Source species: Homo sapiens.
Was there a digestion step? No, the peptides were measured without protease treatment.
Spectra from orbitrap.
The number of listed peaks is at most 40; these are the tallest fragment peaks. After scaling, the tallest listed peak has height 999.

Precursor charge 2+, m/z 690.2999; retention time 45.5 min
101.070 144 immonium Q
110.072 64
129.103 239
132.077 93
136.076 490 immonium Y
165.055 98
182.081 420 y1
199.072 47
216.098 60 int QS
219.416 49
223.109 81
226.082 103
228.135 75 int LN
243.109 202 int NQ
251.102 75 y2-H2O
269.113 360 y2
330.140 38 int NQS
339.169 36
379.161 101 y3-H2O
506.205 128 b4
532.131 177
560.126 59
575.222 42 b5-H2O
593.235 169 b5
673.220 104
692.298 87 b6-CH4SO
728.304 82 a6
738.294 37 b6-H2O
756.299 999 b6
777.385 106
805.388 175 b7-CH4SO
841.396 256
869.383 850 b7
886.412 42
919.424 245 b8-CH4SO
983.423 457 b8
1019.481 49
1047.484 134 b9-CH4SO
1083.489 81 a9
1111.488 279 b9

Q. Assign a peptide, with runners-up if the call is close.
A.
1) RSM[Oxidation]DSYLNQSY - very strong

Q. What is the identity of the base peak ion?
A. mz=756.299; ion=b6; description=the first 6 residues (RSMDSY), charge 1+